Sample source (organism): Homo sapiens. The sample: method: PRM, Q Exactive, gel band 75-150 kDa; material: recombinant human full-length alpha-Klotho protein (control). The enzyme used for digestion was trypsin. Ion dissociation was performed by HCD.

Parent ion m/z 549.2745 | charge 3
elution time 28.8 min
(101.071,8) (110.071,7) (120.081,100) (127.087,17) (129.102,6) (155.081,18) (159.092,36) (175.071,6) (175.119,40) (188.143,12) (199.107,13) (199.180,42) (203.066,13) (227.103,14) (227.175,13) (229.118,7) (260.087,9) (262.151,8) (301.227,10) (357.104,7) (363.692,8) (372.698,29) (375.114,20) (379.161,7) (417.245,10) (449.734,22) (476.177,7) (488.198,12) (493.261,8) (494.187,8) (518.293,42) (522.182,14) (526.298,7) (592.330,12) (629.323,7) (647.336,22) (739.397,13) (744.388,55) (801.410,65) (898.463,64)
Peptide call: IIDSN[+0.9840]GFPGPETLER
Match confidence: 99%
Elemental formula: C72H112N18O26
Error: +1.3 ppm
Intensity explained: 78%
Protein match: Klotho (KL, Q9UEF7)
Taxon: Homo sapiens
Neutral mass: 1644.802 Da
Order not shown by the fragments: D3-F7, L13-E14
Peaks accounted for:
175.119 y1
417.245 y3
518.293 y4
647.336 y5
744.388 y6
372.698 y6²⁺
801.410 y7
898.463 y8
449.734 y8²⁺
227.175 b2
629.323 y5-H2O
363.692 y6-H2O²⁺
199.180 a2
127.087 internal PG-CO
155.081 internal PG
175.071 internal DS-CO
199.107 internal PE-CO
203.066 internal DS
227.103 internal PE
229.118 internal ID
260.087 internal SN[+0.9840]G
375.114 internal DSN[+0.9840]G
120.081 immonium F